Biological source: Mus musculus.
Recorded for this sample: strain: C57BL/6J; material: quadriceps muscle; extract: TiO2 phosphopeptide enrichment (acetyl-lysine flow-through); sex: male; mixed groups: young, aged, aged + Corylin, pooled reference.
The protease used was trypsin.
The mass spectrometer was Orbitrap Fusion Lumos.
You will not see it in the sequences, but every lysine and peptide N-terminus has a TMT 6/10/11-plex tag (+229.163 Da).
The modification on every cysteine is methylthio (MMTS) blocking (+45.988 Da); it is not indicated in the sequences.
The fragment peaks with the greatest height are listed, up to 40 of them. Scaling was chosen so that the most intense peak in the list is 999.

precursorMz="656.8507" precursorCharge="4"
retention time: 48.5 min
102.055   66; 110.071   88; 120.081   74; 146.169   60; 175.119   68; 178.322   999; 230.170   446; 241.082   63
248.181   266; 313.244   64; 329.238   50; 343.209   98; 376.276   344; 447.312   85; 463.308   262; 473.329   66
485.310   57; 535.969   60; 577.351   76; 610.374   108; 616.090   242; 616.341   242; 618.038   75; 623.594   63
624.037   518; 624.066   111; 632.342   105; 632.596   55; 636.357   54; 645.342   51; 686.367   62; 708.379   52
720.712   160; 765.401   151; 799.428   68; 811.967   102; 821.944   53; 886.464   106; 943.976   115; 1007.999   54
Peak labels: 376.276 is y1 +K, 463.308 is y2 +S, 610.374 is y3 +F, 686.367 is b4, 708.379 is b8²⁺, 765.401 is b9²⁺ +N, 821.944 is b10²⁺ +L, 886.464 is b11²⁺ +E, 943.976 is b12²⁺ +D, 1007.999 is b13²⁺ +Q, 102.055 is immonium E, 120.081 is immonium F, 230.170 is intact tag
Candidates: {"QQAEENEKNLEDQFSK": "99%"}
Modified residues: only the fixed ones
Elemental formula: C104[13C]12H185N26[15N]3O39
Calculated monoisotopic mass: 2623.3698 Da
Bond coverage: 9 of 15
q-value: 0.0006
Source protein: Raftlin (Rftn1, Q6A0D4)
Residues: 474-489
Observed mass: 2623.374 Da